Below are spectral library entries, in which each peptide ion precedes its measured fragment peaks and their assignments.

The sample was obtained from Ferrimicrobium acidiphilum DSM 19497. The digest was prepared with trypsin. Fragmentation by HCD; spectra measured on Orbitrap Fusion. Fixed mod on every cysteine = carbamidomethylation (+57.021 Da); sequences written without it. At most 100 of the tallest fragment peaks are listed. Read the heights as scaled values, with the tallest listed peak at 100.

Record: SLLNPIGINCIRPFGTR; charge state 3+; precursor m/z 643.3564
173.1286	16	a2
173.4017	2	?
183.1131	2	b2-H2O
183.1493	3	?
200.1396	1	int LN-CO
201.1236	17	b2
228.1346	5	int LN
269.1860	1	?
314.2079	6	b3
325.1861	1	int LNP
383.2297	2	?
421.2232	1	?
428.2513	4	b4
469.7485	2	?
500.9425	13	?
501.2768	16	?
508.2747	1	b5-NH3
527.6061	2	?
527.9402	3	?
538.9570	2	y14+++
539.2905	2	y14+++ M+1
560.7886	3	y9++
577.3115	2	y5
617.3306	3	y10++
623.3321	2	?
645.8409	21	y11++
702.3829	9	y12++
720.3762	2	?
742.3988	4	y13-NH3++
742.8990	4	y13-NH3++ M+1
750.9095	93	y13++
751.4102	100	y13++ M+1
791.4102	2	?
798.4827	4	?
799.4376	3	?
799.9204	2	?
807.9302	39	y14++
808.4322	48	y14++ M+1
813.4166	4	?
841.4350	6	?
855.9563	1	y15-NH3++
864.4711	18	y15++
864.9736	24	y15++ M+1
869.9561	4	?
870.4576	4	?
878.4387	8	?
926.4969	1	?
927.0002	2	?
1088.5752	1	?
1273.6351	1	?
Confidence in the match: almost certain, 99%

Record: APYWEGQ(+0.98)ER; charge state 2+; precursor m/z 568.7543
112.0505	9	?
128.1447	8	?
136.0754	29	Y immonium
141.1026	23	a2
169.0975	24	b2
173.3872	48	?
173.4057	24	?
175.5353	9	?
286.1446	10	?
484.7083	19	y7++
490.2309	31	y4
529.3090	17	?
533.2390	100	y8++
619.2711	54	y5
688.4154	12	?
765.3895	18	?
765.8948	40	?
805.3526	95	y6
968.4163	84	y7
Confidence in the match: highly likely, 95%

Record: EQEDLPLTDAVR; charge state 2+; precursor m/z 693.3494
122.6546	1	?
129.0655	3	?
173.3991	13	?
175.1194	2	y1
212.1033	2	?
240.0977	15	b2-H2O
241.0809	2	b2-NH3
245.0774	2	int ED
258.1091	6	b2
276.8884	2	?
279.0838	3	?
291.2870	2	?
294.1446	2	?
345.2245	3	y3
352.1134	2	?
357.8130	1	?
358.1607	2	int EDL
369.1426	4	b3-H2O
386.2241	4	y7++
438.1619	2	?
442.7686	2	y8++
460.2493	4	y4
467.1434	3	?
484.1672	28	b4-H2O
485.1641	3	?
502.1784	3	b4
561.2973	7	y5
587.2631	3	?
597.2535	3	b5-H2O
674.3897	3	y6
753.4354	2	?
771.2731	3	?
771.4359	100	y7
884.5208	12	y8
999.5463	16	y9
1107.5752	2	?
1110.5757	2	y10-H2O
1128.5911	20	y10
Confidence in the match: almost certain, 99%

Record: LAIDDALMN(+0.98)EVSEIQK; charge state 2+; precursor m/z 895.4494
150.4879	5	?
157.3199	6	?
173.3978	96	?
185.1281	13	b2
195.9902	6	?
196.9517	6	?
260.1535	6	?
275.1722	10	y2
300.1545	8	int AID
328.5700	6	?
344.1461	9	int IDD
388.2581	9	y3
413.2397	12	b4
415.1826	13	int AIDD
486.2180	16	?
517.3023	9	y4
518.2953	6	?
528.2703	12	b5
599.3038	24	b6
604.3329	22	y5
667.3793	7	?
703.4016	13	y6
832.4465	19	y7
947.4719	51	y8
1078.5121	100	y9
1191.5924	44	y10
1262.6332	27	y11
1377.6650	22	y12
1492.6882	51	y13
1605.7590	9	y14
Confidence in the match: almost certain, 99%

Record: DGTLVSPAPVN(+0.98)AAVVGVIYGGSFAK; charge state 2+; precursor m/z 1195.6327
169.1329	8	?
173.3943	100	?
256.0952	9	b3-H2O
265.5983	7	?
274.1049	18	b3
312.1576	9	int PVN(+0.98)
341.1821	11	?
365.0820	7	?
365.2200	10	y3
369.1767	27	b4-H2O
387.1889	21	b4
456.2075	14	?
486.2549	16	b5
509.2744	8	y5
553.3048	9	?
555.2845	10	b6-H2O
566.2983	15	y6
573.2972	8	b6
652.3611	7	?
729.3569	20	y7
741.3704	9	b8
750.0369	9	?
825.4419	14	y17++
842.4479	22	y8
909.4971	22	y19++
953.0070	15	y20++
998.5327	44	y10
1097.6016	38	y11
1098.5886	16	?
1262.6371	11	?
1263.6106	11	?
1267.7161	19	y13
1338.7532	21	y14
1453.7780	19	y15
1649.8910	64	y17
1720.9351	18	y18
1817.9849	86	y19
1850.9065	12	?
1905.0115	63	y20
Confidence in the match: almost certain, 99%